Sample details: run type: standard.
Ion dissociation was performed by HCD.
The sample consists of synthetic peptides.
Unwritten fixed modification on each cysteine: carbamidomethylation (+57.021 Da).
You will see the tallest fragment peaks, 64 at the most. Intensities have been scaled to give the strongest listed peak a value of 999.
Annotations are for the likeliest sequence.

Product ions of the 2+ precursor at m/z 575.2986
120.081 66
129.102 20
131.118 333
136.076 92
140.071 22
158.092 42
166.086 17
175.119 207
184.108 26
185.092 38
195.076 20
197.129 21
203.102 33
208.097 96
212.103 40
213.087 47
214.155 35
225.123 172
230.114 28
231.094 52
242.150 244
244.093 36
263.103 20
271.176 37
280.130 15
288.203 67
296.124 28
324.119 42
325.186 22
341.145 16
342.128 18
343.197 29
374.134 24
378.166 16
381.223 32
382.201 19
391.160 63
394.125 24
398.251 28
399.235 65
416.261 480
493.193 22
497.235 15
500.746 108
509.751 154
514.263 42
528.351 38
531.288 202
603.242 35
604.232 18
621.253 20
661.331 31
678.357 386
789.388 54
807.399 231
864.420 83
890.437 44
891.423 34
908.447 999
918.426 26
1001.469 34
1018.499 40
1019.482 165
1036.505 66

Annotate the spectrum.
175.119 (y1) | 288.203 (y2) | 416.261 (y3) | 531.288 (y4) | 678.357 (y5) | 807.399 (y6) | 908.447 (y7) | 1036.505 (y8) | 242.150 (b2) | 343.197 (b3) | 158.092 (y1-17) | 271.176 (y2-17) | 398.251 (y3-18) | 399.235 (y3-17) | 514.263 (y4-17) | 661.331 (y5-17) | 789.388 (y6-18) | 890.437 (y7-18) | 891.423 (y7-17) | 1018.499 (y8-18) | 1019.482 (y8-17) | 509.751 (y8-18(2+)) | 225.123 (b2-17) | 325.186 (b3-18) | 214.155 (a2) | 212.103 (internal QT-18) | 230.114 (internal QT) | 244.093 (internal DQ) | 263.103 (internal FD) | 378.166 (internal TEF) | 391.160 (internal FDQ) | 493.193 (internal TEFD) | 120.081 (Imm-F)

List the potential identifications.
{"IQTEFDQLR": 0.99}

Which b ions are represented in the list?
b2 and b3.

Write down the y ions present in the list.
y1, y2, y3, y4, y5, y6, y7 and y8.

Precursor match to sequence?
Compared with the calculated m/z (575.2986), the error amounts to +0.1 ppm.